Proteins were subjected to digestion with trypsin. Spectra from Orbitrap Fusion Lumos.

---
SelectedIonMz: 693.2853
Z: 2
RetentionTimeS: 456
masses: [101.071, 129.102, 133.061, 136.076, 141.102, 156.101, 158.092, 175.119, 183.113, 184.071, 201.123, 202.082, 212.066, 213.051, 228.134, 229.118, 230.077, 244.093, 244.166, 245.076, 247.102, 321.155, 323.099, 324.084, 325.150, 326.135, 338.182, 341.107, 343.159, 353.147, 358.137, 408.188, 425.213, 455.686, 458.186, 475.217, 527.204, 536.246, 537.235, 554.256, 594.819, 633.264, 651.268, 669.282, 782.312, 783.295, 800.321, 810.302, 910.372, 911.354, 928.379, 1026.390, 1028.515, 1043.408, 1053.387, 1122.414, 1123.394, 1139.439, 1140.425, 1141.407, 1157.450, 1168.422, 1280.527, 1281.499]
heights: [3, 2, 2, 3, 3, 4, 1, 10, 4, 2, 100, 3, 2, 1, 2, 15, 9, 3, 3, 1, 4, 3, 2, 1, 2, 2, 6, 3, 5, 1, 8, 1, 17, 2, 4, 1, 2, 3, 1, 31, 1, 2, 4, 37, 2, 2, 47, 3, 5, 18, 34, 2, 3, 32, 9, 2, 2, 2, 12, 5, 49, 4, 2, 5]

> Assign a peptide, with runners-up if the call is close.
DINDQM(ox)DESFR
Match confidence: firm, 99%
Next best: n/a

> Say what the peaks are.
ion	m/z
a2	201.123
y9	1157.450
y6	800.321
b6-CH4SO	669.282
y7	928.379
y8	1043.408
y7-NH3	911.354
b2	229.118
y9-NH3	1140.425
y1	175.119
ND internal	230.077
NDQ internal	358.137
b3	343.159
y7-H2O	910.372
b4	458.186
ND-CO internal	202.082
DQ internal	244.093
immonium Q	101.071
y7-H2O^2+	455.686
y9-H2O	1139.439
b3-NH3	326.135
y6-H2O	782.312
b3-H2O	325.150
y6-NH3	783.295
IN internal	228.134
y1-NH3	158.092
DE internal	245.076

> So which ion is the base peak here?
m/z 201.123 corresponds to a2, i.e. the first 2 residues (DI), charge 1+, minus CO.

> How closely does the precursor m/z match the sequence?
theoretical_mz=693.2855; error=-0.3 ppm.

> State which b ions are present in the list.
b2, b3 and b4.

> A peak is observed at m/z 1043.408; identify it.
The ion observed at m/z 1043.408 is y8. It represents the last 8 residues (DQMDESFR), charge 1+.